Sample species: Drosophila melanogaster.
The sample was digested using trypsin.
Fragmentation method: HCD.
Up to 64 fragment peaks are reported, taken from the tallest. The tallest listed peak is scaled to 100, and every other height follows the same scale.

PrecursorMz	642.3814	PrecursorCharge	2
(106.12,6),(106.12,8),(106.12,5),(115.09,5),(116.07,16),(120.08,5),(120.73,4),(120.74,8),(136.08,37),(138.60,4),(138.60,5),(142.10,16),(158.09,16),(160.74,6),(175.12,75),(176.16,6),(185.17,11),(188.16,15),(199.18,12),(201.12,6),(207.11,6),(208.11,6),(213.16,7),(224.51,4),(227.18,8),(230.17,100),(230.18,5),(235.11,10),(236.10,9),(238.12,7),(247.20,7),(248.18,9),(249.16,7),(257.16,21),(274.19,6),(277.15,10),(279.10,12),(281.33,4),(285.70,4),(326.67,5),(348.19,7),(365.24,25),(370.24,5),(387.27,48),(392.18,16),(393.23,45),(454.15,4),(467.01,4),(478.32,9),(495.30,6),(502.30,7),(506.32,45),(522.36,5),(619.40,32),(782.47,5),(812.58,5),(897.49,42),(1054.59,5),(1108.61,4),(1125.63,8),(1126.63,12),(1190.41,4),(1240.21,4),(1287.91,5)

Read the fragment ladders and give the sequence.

In neutral form, the 2+ precursor at m/z 642.3814 has a mass of 1282.748 Da.

Starting from water plus a proton (19.018), the y series reads from the C-terminus:
y1 175.12: +156.10 = R
y2 274.19: +99.07 = V
y3 387.27: +113.08 = L/I
y4 502.30: +115.03 = D
The last y ion falls 781.46 short of MH+, which corresponds to a gap, not read here

Stepping through the b ions from the N-terminus, beginning from a proton (1.007):
b1 393.23: +392.22 = Y with the terminal +229.16
b2 506.32: +113.09 = L/I
b3 619.40: +113.08 = L/I
b4 782.47: +163.07 = Y
b5 897.49: +115.02 = D
Subtracting water and the last b ion from MH+: 368.25 = a gap, not read here

Peptide matched to the spectrum: (tmt)-YLIYDIVR, computed mass 1282.749 Da. Telling L from I takes more than these masses.

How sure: 99%
Fragment assignments: 136.08 -> imm Y | 158.09 -> y1-NH3 | 175.12 -> y1 | 185.17 -> internal IV-CO | 199.18 -> internal LI-CO | 213.16 -> internal IV | 227.18 -> internal LI | 230.17 -> intact tag | 249.16 -> internal IY-CO | 257.16 -> y2-NH3 | 274.19 -> y2 | 277.15 -> internal IY | 279.10 -> internal YD | 365.24 -> a1 | 370.24 -> y3-NH3 | 387.27 -> y3 | 392.18 -> internal IYD | 393.23 -> b1 | 478.32 -> a2 | 502.30 -> y4 | 506.32 -> b2 | 619.40 -> b3 | 782.47 -> b4 | 897.49 -> b5